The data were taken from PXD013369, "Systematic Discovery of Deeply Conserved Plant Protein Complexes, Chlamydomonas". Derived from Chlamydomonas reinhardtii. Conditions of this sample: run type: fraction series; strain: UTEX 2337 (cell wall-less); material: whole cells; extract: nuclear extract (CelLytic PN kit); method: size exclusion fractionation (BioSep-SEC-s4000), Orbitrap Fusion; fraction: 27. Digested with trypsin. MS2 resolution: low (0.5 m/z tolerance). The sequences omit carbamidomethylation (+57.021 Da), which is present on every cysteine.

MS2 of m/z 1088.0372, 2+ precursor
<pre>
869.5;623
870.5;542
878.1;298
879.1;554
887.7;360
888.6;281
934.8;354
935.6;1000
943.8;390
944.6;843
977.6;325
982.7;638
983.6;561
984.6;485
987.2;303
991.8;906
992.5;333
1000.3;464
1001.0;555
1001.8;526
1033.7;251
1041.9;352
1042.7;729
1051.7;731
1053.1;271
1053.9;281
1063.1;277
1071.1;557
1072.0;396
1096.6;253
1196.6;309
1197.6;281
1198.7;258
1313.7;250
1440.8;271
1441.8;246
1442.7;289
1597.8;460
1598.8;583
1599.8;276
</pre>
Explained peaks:
b(8) 869.5
b(9) 982.7
b(11) 1196.6
b(13) 1440.8
b(17)^2 878.1
b(11) M+1 1197.6
b(13) M+1 1441.8
Top hit: ASHSILMELLTDEGVGTMITG, high
Modified residues: none
Formula: C92H155N23O33S2
Monoisotopic mass: 2174.0599 Da
Precursor error: -0.0 ppm
Bonds covered: 5 of 20
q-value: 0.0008
Source protein: acetylglutamate kinase (CHLRE_01g015000v5, A8HPI1)
Residues: 320-340
Neutral mass: 2174.060 Da